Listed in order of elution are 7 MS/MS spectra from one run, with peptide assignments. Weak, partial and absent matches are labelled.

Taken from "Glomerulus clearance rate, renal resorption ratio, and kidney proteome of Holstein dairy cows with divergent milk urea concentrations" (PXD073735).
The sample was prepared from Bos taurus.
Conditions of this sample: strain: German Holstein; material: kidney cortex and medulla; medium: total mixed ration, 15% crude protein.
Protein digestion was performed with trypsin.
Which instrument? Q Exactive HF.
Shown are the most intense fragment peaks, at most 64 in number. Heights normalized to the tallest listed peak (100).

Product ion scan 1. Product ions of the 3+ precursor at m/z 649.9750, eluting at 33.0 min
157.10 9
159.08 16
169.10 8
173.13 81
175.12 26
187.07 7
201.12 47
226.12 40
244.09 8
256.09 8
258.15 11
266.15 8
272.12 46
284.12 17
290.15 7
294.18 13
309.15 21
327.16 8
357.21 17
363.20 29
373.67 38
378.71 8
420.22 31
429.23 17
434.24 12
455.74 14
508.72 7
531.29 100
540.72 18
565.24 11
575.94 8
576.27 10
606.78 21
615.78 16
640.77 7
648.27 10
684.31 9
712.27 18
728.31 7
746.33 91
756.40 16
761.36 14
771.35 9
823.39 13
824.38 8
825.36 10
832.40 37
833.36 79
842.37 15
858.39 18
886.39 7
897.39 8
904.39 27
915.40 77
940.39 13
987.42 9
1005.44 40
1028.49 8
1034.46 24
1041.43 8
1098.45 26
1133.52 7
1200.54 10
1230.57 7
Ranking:
1. DAPPPAPAPQTASPTEEDR isolated at M+1 - very strong
Mods: none
Monoisotopic mass: 1945.9017 Da
Matched intensity: 48%
From protein: Glucosidase 2 subunit beta (PRKCSH, Q28034)
Residues the ladder does not order: D1-A2, P4-A8, P14-E17
Matched peaks: internal PPPAPA 531.29, y6 746.33, y7 833.36, y9 1005.44, y6^2+ 373.67, y16^2+ 832.40, internal APPP 363.20, y8 904.39, y1 175.12, y11-H2O^2+ 606.78, internal PQT-H2O 309.15, b3 284.12, y11^2+ 615.78, a2 159.08, y16-H2O^2+ 823.39, internal PPAPA 434.24, y9-H2O 987.42, internal PQT 327.16, internal APP 266.15, y8-H2O 886.39, b2 187.07, y2 290.15, y6-H2O 728.31, y11 1230.57, y10 1133.52

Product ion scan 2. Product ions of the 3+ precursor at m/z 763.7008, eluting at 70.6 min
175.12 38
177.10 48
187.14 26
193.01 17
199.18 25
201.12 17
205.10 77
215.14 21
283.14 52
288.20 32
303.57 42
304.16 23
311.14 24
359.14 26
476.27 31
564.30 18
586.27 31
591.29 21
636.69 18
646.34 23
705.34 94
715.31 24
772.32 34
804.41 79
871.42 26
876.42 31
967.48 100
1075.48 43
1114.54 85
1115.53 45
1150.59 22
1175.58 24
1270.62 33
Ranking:
1. GFVPNM[+15.9949]QVEGVFYVNDSLEK isolated at M+1 - strong
Mods: oxidation on M6
Monoisotopic mass: 2287.0831 Da
Matched intensity: 65%
From protein: RNA-splicing ligase RtcB homolog (RTCB, Q5E9T9)
Residues the ladder does not order: G1-F2, P4-E9, S17-K20
Matched peaks: y8 967.48, y6 705.34, y9 1114.54, y7 804.41, b2 205.10, internal FY-CO 283.14, a2 177.10, b10 1075.48, y11 1270.62, y4 476.27, internal PNM[+15.9949]QV 586.27, b8-H2O 871.42, internal PNM[+15.9949]QVE 715.31, internal FY 311.14, b3 304.16, y5 591.29, internal SL 201.12

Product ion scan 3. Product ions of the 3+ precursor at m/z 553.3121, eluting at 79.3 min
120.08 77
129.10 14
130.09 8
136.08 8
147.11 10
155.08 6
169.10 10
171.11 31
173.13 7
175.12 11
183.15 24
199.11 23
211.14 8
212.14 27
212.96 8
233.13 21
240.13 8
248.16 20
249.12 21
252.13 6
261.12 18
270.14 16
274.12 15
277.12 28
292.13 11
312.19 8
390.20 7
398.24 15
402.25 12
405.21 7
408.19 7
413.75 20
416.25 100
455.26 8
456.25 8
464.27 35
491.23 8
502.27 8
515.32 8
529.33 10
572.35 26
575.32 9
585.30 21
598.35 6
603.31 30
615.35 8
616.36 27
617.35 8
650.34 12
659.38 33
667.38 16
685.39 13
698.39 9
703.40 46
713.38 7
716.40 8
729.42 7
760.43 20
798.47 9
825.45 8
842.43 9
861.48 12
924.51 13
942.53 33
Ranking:
1. TPIGSFLGSLS[-18.0106]SLPATK - very weak
2. TPIGSFLGS[-18.0106]LSSLPATK - very weak
3. TPIGSFLGSLSS[-18.0106]LPATK - very weak
From protein: Acetyl-CoA acetyltransferase, mitochondrial (ACAT1, Q29RZ0)
Matched peaks (first sequence): y4 416.25, immonium F 120.08, y10 942.53, a2 171.11, b6 603.31, y6 616.36, internal PI-CO 183.15, b2 199.11, b6-H2O 585.30, y2 248.16, internal SLS[-18.0106] 270.14, y7-H2O 667.38, y4-H2O 398.24, internal GSF-H2O 274.12, y1-H2O 129.10, y7 685.39, y10-H2O 924.51, internal GSF 292.13, internal PA 169.10, y1 147.11, y5 529.33, y8 798.47, b7-H2O 698.39, a6 575.32, b9-H2O 842.43, internal PIGSFL 615.35, y1-NH3 130.09, internal PI 211.14, internal PIGSF 502.27, b7 716.40, b5 456.25, b3 312.19, internal IGSF 405.21, internal SLS[-18.0106]-H2O 252.13, y6-H2O 598.35

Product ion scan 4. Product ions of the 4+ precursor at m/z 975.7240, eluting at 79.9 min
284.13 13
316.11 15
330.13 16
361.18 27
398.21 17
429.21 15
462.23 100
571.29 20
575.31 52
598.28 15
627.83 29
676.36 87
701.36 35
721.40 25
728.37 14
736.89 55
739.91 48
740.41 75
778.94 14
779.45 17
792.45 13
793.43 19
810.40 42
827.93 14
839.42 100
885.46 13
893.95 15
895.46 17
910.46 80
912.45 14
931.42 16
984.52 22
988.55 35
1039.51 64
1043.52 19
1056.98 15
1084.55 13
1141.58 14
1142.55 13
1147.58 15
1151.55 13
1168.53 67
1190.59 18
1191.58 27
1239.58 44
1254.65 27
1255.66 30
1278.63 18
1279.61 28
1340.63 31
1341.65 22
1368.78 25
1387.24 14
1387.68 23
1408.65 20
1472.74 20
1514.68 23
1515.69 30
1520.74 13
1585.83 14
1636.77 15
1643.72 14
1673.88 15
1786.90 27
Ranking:
1. AM[+15.9949]AEINERPIIFALSNPTAQAEC[+71.0371]TAEEAYTLTEGR isolated at M+2 - strong
Mods: oxidation on M2 and propionamide on C23
Monoisotopic mass: 3896.8561 Da
Matched intensity: 62%
From protein: Malic enzyme (ME2, A0A3Q1MWG7)
Residues the ladder does not order: A1-R8, P9-I10, S15-N16, P17-A21, E33-R35
Matched peaks: y4 462.23, y7 839.42, y6 676.36, y8 910.46, y10 1168.53, y9 1039.51, b13^2+ 736.89, y5 575.31, y11 1239.58, b12^2+ 701.36, y12 1340.63, b11 isotope 1255.66, b11^2+ 627.83, b23^2+ 1279.61, b11 1254.65, y3 361.18, b16 1786.90, y13 1514.68, b13 1472.74, b10^2+ 571.29, b14^2+ 793.43, internal PTAQ 398.21, internal AEE 330.13, b8 931.42, internal PTAQAE 598.28, b16^2+ 893.95, b15-H2O^2+ 827.93, b14 1585.83, b13-NH3^2+ 728.37, y14 1643.72, b10 1141.58, b16-NH3^2+ 885.46

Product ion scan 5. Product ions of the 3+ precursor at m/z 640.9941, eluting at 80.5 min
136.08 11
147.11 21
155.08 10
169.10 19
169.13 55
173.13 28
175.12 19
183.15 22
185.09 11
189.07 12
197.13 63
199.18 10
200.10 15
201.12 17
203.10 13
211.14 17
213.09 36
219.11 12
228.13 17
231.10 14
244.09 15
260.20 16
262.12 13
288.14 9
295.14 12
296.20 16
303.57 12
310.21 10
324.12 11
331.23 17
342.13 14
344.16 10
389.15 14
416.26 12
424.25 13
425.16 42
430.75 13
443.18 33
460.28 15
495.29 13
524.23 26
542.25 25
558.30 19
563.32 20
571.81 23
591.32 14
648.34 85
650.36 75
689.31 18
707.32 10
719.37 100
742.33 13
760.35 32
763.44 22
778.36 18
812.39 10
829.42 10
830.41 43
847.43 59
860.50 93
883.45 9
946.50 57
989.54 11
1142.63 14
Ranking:
1. ETETVFAPVVQAGMEALK isolated at M+1 - strong
Mods: none
Monoisotopic mass: 1918.9710 Da
Matched intensity: 63%
From protein: SEC24 homolog C, COPII coat complex component (SEC24C, E1BIU0)
Residues the ladder does not order: E1-T2, E3-F6, P8-V9
Matched peaks: y7 719.37, y6 648.34, internal PV 197.13, y8 847.43, y9 946.50, internal PV-CO 169.13, y8-NH3 830.41, b2-H2O 213.09, b4-H2O 443.18, b7-H2O 760.35, internal TV-CO 173.13, b5-H2O 542.25, y11^2+ 571.81, y1 147.11, internal AP 169.10, b6-H2O 689.31, b7 778.36, internal TV 201.12, y3 331.23, internal VQ 228.13, internal PVV 296.20, y2 260.20, y4 460.28, internal QA 200.10, y5 591.32, b2 231.10, y11 1142.63, internal AGME 389.15, b3-H2O 342.13, internal PVVQA 495.29, a2 203.10, internal FA 219.11, internal GM 189.07, b6 707.32, y8-H2O 829.42

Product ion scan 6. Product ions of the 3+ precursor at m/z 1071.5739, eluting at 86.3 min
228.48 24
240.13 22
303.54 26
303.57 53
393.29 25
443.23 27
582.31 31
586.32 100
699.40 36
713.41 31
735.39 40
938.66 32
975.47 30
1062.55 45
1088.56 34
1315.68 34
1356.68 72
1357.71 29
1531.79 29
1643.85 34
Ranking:
1. LPEEISGLTSLTDLVISQNLLEM[+15.9949]LPDGIGK isolated at M+1 - strong
Mods: oxidation on M23
Monoisotopic mass: 3210.6945 Da
Matched intensity: 49%
From protein: Leucine-rich repeat-containing protein 1 (LRRC1, A0A3Q1LTV0)
Residues the ladder does not order: L1-I5, S6-D13, L14-V15, I16-Q18, N19-L20, E22-M23, P25-K30
Matched peaks: y6 586.32, b13 1356.68, y7 699.40, y15 1643.85, y10 1088.56, y12 1315.68, b5 582.31, y9 975.47

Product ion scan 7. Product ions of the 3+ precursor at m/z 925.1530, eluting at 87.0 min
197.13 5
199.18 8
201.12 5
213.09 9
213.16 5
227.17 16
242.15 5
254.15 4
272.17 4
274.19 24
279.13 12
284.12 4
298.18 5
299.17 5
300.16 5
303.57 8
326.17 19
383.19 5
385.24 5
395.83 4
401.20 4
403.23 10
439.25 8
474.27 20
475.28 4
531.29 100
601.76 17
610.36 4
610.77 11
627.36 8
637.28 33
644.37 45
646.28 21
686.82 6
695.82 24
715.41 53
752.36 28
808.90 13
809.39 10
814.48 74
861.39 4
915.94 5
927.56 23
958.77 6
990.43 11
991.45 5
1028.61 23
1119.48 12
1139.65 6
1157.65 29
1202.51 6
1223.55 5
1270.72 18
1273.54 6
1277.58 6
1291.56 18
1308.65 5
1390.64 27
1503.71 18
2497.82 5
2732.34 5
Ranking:
1. IAGC[+47.9847]LHM[+15.9949]TVETAVLIETLVALGAEVR - moderate
Matched peaks: y5 531.29, y8 814.48, y7 715.41, y6 644.37, b12-H2O^2+ 637.28, y11 1157.65, b14^2+ 752.36, b13 1390.64, b13^2+ 695.82, y2 274.19, y9 927.56, y10 1028.61, b12^2+ 646.28, y4 474.27, y12 1270.72, b12 1291.56, b14 1503.71, b11-H2O^2+ 601.76, internal LI 227.17, b15^2+ 808.90, b10 1119.48, b11^2+ 610.77, b9 990.43, y3 403.23, internal LI-CO 199.18, b11-H2O 1202.51, b13-H2O^2+ 686.82, b12-H2O 1273.54, y11-H2O 1139.65, internal TV 201.12, internal AEV 300.16, b3 242.15, internal VL 213.16, internal VETA 401.20